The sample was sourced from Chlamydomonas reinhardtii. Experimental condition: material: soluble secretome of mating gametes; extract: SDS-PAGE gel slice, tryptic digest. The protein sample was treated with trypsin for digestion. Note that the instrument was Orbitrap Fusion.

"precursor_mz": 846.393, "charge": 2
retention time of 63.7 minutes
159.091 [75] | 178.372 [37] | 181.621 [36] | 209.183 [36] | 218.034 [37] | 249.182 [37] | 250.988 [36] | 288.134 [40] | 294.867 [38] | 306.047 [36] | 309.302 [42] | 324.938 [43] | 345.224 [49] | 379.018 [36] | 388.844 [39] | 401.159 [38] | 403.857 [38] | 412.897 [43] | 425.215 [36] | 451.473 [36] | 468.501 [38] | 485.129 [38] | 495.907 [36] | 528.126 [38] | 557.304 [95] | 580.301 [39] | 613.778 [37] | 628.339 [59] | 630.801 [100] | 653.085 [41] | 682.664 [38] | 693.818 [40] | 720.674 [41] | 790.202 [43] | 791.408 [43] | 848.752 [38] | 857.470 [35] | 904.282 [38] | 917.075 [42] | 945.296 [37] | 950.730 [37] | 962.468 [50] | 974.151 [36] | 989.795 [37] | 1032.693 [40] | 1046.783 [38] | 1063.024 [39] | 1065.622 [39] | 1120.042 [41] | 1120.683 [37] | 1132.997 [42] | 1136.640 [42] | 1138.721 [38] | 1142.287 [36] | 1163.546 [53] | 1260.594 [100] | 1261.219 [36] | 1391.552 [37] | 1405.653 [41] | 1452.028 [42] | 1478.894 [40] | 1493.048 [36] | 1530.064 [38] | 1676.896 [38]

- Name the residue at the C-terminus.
  R (arginine).

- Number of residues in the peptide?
  Residue count: 16.

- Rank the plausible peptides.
  #1 WTGSPSNGNYAPDLGR [99%]

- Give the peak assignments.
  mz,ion
345.224,y3 +LGR
557.304,y5 +PD
628.339,y6 +A
791.408,y7 +Y
962.468,y9 +GN
1163.546,y11 +SN
1260.594,y12 +P
630.801,y12(2+)
288.134,b2 +WT
693.818,y14-H2O(2+)
159.091,immonium W

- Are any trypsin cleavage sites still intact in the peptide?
  Count: 0.

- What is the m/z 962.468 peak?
  m/z 962.468: y9, the last 9 residues (GNYAPDLGR), charge 1+.